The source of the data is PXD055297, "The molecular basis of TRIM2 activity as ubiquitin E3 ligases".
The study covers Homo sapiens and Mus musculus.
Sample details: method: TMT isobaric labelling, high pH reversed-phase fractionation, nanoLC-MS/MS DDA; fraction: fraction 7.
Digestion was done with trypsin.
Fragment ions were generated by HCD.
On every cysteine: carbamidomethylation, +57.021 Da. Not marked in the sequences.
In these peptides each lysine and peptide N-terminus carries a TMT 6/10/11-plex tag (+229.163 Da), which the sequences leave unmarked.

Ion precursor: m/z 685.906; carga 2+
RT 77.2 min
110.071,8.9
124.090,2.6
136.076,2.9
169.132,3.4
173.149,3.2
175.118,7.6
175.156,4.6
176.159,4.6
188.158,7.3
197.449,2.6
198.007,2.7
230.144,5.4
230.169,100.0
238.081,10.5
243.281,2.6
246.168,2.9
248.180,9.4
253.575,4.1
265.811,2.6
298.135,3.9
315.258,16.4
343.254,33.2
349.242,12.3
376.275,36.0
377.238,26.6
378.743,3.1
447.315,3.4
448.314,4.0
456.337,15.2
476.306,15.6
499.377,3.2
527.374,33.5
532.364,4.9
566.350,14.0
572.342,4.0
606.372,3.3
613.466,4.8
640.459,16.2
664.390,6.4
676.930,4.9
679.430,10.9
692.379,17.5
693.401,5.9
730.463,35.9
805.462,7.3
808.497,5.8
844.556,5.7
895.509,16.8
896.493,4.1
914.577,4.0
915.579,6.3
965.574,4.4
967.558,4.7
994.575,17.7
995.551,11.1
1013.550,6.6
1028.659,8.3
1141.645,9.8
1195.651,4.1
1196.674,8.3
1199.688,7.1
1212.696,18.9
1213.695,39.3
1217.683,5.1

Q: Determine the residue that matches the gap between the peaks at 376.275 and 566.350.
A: Gap of 190.075 observed, consistent with residue mass 190.074 for tryptophan (W) with oxidation to kynurenine.

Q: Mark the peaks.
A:
376.275	y1 +K
566.350	y2 +W(+3.99)
679.430	y3 +L
895.509	y5 +SE
994.575	y6 +V
377.238	b1 +F
476.306	b2 +V
692.379	b4 +SE
805.462	b5 +L
349.242	a1
448.314	a2
664.390	a4
230.169	tag ion

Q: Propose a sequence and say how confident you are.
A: FVSELW(+3.99)K (prob. 90%)

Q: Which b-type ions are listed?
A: b1, b2, b4 and b5.

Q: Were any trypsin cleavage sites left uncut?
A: Zero.